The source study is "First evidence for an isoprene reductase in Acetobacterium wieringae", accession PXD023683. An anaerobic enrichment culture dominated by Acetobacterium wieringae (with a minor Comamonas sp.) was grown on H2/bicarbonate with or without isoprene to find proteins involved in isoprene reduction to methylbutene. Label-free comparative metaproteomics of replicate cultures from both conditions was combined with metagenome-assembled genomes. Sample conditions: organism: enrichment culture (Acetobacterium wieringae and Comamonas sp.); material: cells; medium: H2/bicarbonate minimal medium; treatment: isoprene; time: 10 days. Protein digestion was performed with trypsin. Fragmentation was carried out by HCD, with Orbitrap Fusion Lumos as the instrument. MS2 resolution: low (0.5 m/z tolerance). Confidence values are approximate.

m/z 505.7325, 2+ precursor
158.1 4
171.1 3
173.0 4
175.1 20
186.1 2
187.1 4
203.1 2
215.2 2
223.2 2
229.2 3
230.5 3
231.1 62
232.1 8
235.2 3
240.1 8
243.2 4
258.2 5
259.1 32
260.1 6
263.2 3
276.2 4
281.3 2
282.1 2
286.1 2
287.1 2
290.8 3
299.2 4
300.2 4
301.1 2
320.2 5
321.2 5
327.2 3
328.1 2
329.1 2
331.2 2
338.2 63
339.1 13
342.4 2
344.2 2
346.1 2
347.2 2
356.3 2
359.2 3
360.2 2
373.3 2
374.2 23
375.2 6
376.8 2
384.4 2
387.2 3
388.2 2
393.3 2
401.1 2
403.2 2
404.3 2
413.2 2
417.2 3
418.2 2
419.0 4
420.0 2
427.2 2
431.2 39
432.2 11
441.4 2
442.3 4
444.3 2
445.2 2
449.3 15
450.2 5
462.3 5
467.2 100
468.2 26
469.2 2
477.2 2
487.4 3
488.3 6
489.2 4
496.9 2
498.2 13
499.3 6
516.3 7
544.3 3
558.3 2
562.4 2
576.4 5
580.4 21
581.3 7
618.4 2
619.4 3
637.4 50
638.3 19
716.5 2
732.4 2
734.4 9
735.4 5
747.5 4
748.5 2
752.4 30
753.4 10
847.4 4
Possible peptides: {"[-17.0265]-QFDGLEYR": "99%"}
Share of listed intensity explained: 70%
Annotation: 175.1 y1 | 338.2 y2 | 467.2 y3 | 580.4 y4 | 637.4 y5 | 752.4 y6 | 259.1 b2 | 374.2 b3 | 431.2 b4 | 544.3 b5 | 320.2 y2-H2O | 321.2 y2-NH3 | 449.3 y3-H2O | 562.4 y4-H2O | 619.4 y5-H2O | 734.4 y6-H2O | 413.2 b4-H2O | 231.1 a2 | 375.2 b3 isotope | 432.2 b4 isotope | 468.2 y3 isotope | 581.3 y4 isotope | 638.3 y5 isotope | 753.4 y6 isotope